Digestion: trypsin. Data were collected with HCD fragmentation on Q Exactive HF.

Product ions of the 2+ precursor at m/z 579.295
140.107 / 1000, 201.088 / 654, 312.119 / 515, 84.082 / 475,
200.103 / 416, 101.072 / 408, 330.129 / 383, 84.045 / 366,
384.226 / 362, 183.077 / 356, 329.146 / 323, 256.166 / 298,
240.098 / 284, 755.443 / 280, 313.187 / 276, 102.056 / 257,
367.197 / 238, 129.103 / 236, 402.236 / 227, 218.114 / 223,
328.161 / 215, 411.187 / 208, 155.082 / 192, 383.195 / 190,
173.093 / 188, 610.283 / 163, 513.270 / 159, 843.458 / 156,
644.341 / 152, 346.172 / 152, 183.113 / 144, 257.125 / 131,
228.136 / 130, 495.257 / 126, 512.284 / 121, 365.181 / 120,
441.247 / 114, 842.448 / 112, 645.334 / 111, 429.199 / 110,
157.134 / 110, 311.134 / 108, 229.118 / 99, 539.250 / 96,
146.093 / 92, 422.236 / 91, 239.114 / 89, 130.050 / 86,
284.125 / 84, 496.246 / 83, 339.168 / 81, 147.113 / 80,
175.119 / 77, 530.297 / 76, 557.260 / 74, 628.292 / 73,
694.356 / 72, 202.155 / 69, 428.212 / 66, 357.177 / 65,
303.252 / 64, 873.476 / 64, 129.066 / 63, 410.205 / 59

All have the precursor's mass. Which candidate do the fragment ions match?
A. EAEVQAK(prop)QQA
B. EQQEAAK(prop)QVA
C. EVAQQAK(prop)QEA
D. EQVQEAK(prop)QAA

A.

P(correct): 90%
Peak identities: 84.045 imm(E-H2O) | 101.072 imm(Q) | 102.056 a1 | 173.093 a2 | 183.077 b2-H2O | 200.103 y2-H2O | 201.088 b2 | 218.114 y2 | 312.119 b3-H2O | 328.161 y3-H2O | 329.146 y3-NH3 | 330.129 b3 | 339.168 internal-EVQ-H2O | 346.172 y3 | 357.177 internal-EVQ | 384.226 internal-QAK(prop) | 411.187 b4-H2O | 428.212 internal-AEVQ | 429.199 b4 | 441.247 internal-K(prop)QQ | 512.284 y4-H2O | 513.270 y4-NH3 | 530.297 y4 | 539.250 b5-H2O | 557.260 b5 | 610.283 b6-H2O | 628.292 b6